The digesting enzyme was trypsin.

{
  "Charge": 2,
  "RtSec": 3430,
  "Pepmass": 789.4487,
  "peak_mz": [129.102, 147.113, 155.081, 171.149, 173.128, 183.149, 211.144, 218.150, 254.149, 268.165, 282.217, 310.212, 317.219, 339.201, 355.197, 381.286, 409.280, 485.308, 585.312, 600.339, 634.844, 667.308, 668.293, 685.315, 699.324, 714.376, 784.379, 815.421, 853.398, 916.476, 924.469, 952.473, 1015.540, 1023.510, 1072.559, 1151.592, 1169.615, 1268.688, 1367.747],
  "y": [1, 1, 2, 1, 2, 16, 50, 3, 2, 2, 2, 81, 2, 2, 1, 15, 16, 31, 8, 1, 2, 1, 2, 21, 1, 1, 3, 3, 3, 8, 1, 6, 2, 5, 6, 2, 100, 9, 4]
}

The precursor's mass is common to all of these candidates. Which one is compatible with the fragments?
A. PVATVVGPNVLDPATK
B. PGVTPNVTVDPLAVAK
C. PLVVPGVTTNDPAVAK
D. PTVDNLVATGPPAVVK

C, that is, PLVVPGVTTNDPAVAK. b and y ions with a match: 2 for A, 6 for B, 18 for C and 1 for D.

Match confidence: 0.99
Peaks accounted for: 147.113 -> y1 +K, 218.150 -> y2 +A, 317.219 -> y3 +V, 485.308 -> y5 +PA, 600.339 -> y6 +D, 714.376 -> y7 +N, 815.421 -> y8 +T, 916.476 -> y9 +T, 1015.540 -> y10 +V, 1072.559 -> y11 +G, 1169.615 -> y12 +P, 585.312 -> y12++, 1268.688 -> y13 +V, 634.844 -> y13++, 1367.747 -> y14 +V, 211.144 -> b2 +PL, 310.212 -> b3 +V, 409.280 -> b4 +V, 129.102 -> y1-H2O, 183.149 -> a2, 282.217 -> a3, 381.286 -> a4, 155.081 -> int PG, 254.149 -> int VPG, 268.165 -> int PAV, 339.201 -> int PAVA, 355.197 -> int PGVT